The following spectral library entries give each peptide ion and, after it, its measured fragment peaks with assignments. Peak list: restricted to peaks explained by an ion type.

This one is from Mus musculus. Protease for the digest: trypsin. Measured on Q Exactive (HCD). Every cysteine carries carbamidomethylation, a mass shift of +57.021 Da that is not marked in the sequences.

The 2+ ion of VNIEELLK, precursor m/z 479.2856
72.082	100	imm V
84.045	2	imm E-H2O
84.082	2	imm K-NH3
86.097	44	imm L/I
129.102	6	y1-H2O
130.086	2	y1-NH3
147.113	11	y1
186.124	3	a2
197.092	9	b2-NH3
200.139	2	internal NI-CO
214.119	22	b2
227.175	2	internal LL
228.133	2	internal NI
243.135	3	internal IE
259.093	1	internal EE
260.197	8	y2
372.177	8	internal IEE
373.281	3	y3
485.263	3	internal IEEL
502.323	8	y4
631.365	13	y5
744.448	22	y6
841.463	6	y7-NH3
858.494	11	y7
Confidence: 99%

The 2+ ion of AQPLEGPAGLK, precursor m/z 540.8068
84.045	10	imm E-H2O
84.082	18	imm K-NH3
86.097	37	imm L/I
101.072	6	imm Q
102.055	5	imm E
129.102	19	y1-H2O
130.087	3	y1-NH3
147.113	10	y1
155.082	2	internal GP
172.108	7	a2
183.077	46	b2-NH3
183.150	32	internal PL-CO
200.103	55	b2
211.144	22	internal PL
215.139	7	internal LE-CO
243.134	3	internal LE
340.187	7	internal PLE
397.211	3	internal PLEG
441.258	75	y9(2+)
485.309	7	y5
565.296	2	internal PLEGPA
653.361	6	y7-H2O
671.372	39	y7
784.454	19	y8
881.509	100	y9
Confidence: 99%